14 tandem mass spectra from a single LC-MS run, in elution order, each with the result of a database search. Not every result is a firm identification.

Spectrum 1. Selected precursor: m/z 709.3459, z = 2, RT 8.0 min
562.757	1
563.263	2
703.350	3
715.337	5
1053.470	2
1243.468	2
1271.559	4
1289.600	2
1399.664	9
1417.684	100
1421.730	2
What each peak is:
y6+ 703.35
b6+ 715.34
b9+ +HNS 1053.47
b10++ +A 562.76
precursor+ 1417.68
Possible peptides:
1) RSENIN[+0.9840]HNSAFK, 0.70
2) RSEN[+0.9840]INHNSAFK, 0.15
The site of the modification is ambiguous.

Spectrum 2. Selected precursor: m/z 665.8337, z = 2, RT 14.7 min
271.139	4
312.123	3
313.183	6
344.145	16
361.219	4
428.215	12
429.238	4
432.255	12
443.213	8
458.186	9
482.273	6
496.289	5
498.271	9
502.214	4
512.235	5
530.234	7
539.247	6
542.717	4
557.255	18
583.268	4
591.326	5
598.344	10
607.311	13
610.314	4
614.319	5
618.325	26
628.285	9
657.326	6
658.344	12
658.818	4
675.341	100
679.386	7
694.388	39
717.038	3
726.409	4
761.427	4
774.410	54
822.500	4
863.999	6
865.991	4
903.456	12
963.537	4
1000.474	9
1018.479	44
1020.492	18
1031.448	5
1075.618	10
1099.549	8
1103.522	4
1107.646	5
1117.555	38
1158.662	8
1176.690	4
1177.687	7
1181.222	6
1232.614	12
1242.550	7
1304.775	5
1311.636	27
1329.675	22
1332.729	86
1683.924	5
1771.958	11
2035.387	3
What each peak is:
y8+ 774.41
y10+ +ED 1018.48
y11+ +V 1117.56
b3+ +VNV 313.18
b5+ +ED 557.26
b6+ +A 628.29
y4-NH3+ 429.24
y10-H2O+ 1000.47
y11-H2O+ 1099.55
b5-H2O+ 539.25
precursor-NH3++ 657.33
int(VED) 344.15
int(NVED) 458.19
Possible peptides:
1) VNVEDAGGE[+14.0157]TLGR, 0.40

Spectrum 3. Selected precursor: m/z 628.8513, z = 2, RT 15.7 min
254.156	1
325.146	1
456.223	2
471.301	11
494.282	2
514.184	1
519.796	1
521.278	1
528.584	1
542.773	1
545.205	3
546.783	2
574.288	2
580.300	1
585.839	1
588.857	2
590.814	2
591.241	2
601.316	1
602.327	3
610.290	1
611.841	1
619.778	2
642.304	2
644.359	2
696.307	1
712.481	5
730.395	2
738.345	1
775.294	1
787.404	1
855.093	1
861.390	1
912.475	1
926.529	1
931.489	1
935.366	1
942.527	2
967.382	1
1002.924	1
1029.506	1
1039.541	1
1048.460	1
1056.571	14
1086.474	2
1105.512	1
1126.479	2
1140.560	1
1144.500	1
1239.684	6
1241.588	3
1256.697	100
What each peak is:
y4+ 471.30
y6+ +LK 712.48
y8+ +DD 942.53
y9+ +N 1056.57
y9-NH3+ 1039.54
y9-H2O++ 519.80
precursor+ 1256.70
Possible peptides:
1) SLNDDLKPAKR, 0.70

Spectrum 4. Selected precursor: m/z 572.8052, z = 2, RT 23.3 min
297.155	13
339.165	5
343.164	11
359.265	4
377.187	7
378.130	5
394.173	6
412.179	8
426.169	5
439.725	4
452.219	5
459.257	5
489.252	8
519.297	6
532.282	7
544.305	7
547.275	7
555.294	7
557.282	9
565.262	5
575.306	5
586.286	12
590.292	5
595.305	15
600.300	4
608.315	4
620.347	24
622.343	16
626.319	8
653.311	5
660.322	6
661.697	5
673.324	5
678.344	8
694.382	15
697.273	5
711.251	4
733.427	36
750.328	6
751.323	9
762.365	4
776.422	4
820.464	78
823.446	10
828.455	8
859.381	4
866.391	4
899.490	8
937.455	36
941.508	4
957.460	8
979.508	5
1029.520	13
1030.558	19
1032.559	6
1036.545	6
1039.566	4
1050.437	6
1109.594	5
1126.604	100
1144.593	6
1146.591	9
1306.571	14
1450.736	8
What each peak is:
y3+ +LVK 359.27
y4+ +C[+57.0215] 519.30
y5+ +T 620.35
y6+ +L 733.43
y7+ +S 820.46
b4+ 412.18
b6+ +LT 626.32
y9-NH3+ 1030.56
b4-H2O+ 394.17
b6-H2O+ 608.32
a3+ 297.16
Possible peptides:
1) N[-17.0265]QVSLTC[+57.0215]LVK, 0.60
2) NQ[-17.0265]VSLTC[+57.0215]LVK, 0.15
The site of the modification is ambiguous.

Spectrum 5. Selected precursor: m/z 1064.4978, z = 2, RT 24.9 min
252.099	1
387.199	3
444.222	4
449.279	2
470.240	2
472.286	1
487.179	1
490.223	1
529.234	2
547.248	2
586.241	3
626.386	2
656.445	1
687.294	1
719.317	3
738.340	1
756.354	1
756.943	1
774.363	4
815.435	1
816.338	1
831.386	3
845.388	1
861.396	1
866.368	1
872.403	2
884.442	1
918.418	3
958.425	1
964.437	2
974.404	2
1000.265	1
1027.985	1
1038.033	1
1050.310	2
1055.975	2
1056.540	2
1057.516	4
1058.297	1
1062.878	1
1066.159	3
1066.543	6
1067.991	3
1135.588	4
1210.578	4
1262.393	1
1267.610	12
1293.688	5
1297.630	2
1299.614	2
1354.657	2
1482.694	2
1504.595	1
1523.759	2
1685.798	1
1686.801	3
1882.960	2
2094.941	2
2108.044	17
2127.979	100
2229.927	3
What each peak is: none
Possible peptides: no reliable match

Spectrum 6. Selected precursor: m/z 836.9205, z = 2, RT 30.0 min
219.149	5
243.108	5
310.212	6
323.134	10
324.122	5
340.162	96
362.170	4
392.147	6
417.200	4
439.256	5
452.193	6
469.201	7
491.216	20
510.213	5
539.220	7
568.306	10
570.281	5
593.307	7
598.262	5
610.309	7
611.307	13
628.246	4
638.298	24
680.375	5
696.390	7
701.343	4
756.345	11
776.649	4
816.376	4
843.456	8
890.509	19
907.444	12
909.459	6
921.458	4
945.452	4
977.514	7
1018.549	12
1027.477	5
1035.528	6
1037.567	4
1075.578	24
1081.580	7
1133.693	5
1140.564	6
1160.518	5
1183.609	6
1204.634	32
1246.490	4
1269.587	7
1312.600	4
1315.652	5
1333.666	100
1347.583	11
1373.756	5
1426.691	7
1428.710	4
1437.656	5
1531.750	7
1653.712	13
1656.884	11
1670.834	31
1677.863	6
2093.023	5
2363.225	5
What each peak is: none
Possible peptides: no reliable match

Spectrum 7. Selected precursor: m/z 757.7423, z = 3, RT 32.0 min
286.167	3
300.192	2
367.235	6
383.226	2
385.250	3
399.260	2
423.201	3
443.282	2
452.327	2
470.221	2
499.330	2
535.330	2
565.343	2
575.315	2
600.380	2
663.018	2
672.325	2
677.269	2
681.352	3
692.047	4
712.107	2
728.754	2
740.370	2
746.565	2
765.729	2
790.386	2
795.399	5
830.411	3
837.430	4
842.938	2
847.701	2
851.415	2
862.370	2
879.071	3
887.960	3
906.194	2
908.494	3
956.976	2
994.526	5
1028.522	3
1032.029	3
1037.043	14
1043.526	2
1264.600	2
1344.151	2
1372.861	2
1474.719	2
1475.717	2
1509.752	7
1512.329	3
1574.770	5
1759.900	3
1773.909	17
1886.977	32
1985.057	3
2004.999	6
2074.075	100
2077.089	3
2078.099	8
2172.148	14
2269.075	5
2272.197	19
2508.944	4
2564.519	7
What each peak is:
y5+ 681.35
y6+ +N 795.40
y7+ +L 908.49
y11+ 1474.72
y14+ +TVV 1773.91
y15+ +L 1886.98
y17++ +SV 1037.04
y18+ +V 2172.15
b4+ 385.25
y17-NH3++ 1028.52
b4-H2O+ 367.24
int(SVL) 300.19
int(VSVL) 399.26
y11+ 13C 1475.72
Possible peptides:
1) VVSVLTVVHQDWLNGK[+57.0215]EYK, 0.25
2) VVSVLTVVHQDWLNGKE[+57.0215]YK, 0.10
The site of the modification is ambiguous.

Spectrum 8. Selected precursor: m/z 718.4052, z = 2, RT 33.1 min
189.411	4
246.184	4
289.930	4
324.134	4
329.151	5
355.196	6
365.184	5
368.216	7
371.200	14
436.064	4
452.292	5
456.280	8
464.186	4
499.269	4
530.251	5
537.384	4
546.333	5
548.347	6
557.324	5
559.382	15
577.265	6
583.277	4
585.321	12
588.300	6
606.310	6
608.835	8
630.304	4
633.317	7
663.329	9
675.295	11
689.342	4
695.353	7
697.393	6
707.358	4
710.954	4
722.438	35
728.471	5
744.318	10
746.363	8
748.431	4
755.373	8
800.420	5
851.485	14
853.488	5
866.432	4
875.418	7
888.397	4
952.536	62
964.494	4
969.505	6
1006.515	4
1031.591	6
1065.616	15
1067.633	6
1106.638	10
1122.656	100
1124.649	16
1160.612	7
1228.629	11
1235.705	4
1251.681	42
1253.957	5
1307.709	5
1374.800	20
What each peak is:
y2+ +VK 246.18
y5+ +SLL 559.38
y6+ +Y 722.44
y7+ +E 851.49
y8+ +T 952.54
y9+ +L 1065.62
y10+ +G 1122.66
y11+ +E 1251.68
b6+ 585.32
Possible peptides:
1) AIEGLTEYSLLVK, 0.99

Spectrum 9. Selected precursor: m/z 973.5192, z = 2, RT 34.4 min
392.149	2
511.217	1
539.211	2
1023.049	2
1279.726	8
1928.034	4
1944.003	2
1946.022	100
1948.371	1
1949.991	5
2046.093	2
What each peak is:
y11+ 1279.73
b3+ +FDE 392.15
b4+ +F 539.21
a4+ 511.22
precursor+ 1946.02
Possible peptides:
1) FDEFKPLVEEPQNLIK, 0.60

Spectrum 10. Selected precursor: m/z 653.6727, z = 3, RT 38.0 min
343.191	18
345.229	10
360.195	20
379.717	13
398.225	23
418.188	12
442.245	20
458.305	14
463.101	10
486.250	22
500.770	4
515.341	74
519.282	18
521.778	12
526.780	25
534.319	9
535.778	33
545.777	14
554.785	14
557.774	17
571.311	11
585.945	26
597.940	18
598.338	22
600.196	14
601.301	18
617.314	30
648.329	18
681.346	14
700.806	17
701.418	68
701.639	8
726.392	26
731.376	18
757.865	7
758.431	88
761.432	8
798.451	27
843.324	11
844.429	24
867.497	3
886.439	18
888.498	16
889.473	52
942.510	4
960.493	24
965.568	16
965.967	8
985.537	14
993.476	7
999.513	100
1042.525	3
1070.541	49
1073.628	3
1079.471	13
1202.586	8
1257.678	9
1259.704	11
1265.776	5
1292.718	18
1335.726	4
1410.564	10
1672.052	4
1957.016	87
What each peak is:
y3+ +LGR 345.23
y4+ +L 458.31
y6+ +WG 701.42
y7+ +G 758.43
y7++ 379.72
y8+ +M 889.47
y9+ +A 960.49
y11++ +C[+57.0215]L 617.31
y12++ +Q 681.35
b4+ 442.25
b6+ +GV 598.34
b7+ +Q 726.39
b9+ +C[+57.0215]L 999.51
b10+ +A 1070.54
b10++ 535.78
b11++ +M 601.30
Possible peptides:
1) RLGN[+0.9840]GVQC[+57.0215]LAMGWGLLGR, 0.95

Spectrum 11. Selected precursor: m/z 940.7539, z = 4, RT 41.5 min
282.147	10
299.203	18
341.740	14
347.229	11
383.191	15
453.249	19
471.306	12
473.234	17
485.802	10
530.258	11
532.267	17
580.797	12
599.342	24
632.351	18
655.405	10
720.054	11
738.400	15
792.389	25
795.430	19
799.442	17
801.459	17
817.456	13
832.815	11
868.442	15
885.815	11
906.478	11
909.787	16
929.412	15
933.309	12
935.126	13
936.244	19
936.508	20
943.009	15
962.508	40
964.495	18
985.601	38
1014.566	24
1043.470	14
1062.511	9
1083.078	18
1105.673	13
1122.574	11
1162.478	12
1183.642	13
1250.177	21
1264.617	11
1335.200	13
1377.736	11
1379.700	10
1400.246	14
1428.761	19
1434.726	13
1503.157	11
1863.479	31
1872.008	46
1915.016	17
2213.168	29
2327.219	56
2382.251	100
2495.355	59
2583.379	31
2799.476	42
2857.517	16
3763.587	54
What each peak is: none
Possible peptides: none found

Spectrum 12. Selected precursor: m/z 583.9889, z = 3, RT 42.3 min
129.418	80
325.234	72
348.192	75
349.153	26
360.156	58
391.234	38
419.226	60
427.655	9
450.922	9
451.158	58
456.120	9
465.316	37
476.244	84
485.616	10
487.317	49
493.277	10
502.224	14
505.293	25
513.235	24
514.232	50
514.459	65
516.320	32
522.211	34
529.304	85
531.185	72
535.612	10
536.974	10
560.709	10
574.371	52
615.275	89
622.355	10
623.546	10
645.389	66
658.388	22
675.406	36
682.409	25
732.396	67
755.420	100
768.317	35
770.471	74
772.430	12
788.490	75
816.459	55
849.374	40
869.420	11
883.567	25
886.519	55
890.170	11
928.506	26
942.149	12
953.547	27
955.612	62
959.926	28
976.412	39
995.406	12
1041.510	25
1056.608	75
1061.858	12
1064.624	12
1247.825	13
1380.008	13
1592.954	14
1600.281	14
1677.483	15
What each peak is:
y4+ 487.32
y6+ +TS 675.41
y7+ +L 788.49
b3+ +MVE 360.16
b6+ +T[-18.0106]TA 615.28
b8+ +YA 849.37
y7-H2O+ 770.47
y8-H2O+ 883.57
int(YAL) 348.19
int(AYAL) 419.23
Possible peptides:
1) MVET[-18.0106]TAYALLTSLNLK, 0.15
2) MVETT[-18.0106]AYALLTSLNLK, 0.15
The site of the modification is ambiguous.

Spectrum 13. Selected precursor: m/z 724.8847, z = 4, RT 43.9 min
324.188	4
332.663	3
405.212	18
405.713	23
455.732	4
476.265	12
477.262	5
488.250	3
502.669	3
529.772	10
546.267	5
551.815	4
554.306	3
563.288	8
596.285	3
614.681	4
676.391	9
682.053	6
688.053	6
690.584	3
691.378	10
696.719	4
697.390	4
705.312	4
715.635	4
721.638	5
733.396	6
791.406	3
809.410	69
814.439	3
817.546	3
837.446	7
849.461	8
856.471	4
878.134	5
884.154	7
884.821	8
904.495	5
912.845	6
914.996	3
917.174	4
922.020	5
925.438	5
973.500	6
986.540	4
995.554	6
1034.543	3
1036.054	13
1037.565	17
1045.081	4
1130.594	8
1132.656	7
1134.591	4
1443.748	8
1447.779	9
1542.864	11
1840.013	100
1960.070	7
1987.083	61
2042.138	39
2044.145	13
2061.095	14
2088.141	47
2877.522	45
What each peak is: none
Possible peptides: no peptide assigned

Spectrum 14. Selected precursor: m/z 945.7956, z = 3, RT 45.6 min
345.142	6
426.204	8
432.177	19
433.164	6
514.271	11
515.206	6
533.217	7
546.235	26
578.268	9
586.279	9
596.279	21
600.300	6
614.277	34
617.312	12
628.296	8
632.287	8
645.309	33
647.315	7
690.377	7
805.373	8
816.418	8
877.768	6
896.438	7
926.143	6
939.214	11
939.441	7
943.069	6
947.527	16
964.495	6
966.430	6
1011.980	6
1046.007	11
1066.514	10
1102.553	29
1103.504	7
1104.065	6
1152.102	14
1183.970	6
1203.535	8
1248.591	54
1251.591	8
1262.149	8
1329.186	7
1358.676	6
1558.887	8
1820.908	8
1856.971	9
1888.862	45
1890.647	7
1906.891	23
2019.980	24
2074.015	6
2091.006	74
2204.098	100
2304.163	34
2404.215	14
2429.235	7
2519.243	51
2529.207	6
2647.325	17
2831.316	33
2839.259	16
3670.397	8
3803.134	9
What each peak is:
y15++ 896.44
y16+ +D 1906.89
y17+ +L 2019.98
y18+ +A 2091.01
y18++ 1046.01
y19+ +I 2204.10
y19++ 1102.55
y20++ +V 1152.10
y21+ +T 2404.22
y22+ +D 2519.24
y23+ +Q 2647.33
b4+ 432.18
b5+ +T 533.22
b6+ +V 632.29
b8+ +IA 816.42
y16-H2O+ 1888.86
y18-NH3+ 2074.02
y22-NH3++ 1251.59
b5-H2O+ 515.21
b6-H2O+ 614.28
int(TQD) 345.14
Possible peptides:
1) STQDTVIALDALSAYWIASH[+57.0215]TTEER, 0.20
2) STQDTVIALDALSAYWIASHTTE[+57.0215]ER, 0.05
3) STQDTVIALDALSAYWIASHTTEE[+57.0215]R, 0.05
The site of the modification is ambiguous.

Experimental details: Taxonomy: Homo sapiens. Digestion enzyme: trypsin. Spectrometer: maXis.